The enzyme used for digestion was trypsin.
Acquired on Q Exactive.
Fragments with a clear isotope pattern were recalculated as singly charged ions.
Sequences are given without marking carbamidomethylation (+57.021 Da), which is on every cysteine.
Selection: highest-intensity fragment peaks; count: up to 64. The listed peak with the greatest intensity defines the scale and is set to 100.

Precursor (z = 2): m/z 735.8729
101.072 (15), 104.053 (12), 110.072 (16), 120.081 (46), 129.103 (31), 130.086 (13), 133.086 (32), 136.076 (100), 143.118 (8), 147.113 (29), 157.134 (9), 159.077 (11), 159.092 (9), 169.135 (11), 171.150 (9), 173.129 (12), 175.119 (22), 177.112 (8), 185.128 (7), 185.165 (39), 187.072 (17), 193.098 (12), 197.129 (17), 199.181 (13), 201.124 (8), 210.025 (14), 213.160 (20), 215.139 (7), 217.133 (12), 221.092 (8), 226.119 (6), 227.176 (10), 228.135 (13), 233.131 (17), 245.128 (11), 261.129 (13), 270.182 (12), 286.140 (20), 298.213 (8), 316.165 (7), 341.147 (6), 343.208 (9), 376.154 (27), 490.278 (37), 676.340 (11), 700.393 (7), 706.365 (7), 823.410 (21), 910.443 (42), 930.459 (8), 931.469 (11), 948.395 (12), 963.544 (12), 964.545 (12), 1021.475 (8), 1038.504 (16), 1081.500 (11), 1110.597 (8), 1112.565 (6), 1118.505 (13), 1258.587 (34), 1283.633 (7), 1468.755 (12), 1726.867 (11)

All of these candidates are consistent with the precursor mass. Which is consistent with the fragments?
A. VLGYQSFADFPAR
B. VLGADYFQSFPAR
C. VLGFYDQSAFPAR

A, which is VLGYQSFADFPAR.

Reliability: very strong, 99%
Fragment annotation:
136.076,imm Y
120.081,imm F
910.443,y8
185.165,a2
490.278,y4
1258.587,y11
175.119,y1
823.410,y7
213.160,b2
187.072,internal-AD
1038.504,y9
101.072,imm Q
217.133,internal-FP-CO
270.182,b3
193.098,internal-GY-CO
676.340,y6
159.077,internal-AD-CO
245.128,internal-FP
343.208,y3
1021.475,y9-NH3
221.092,internal-GY
316.165,internal-FPA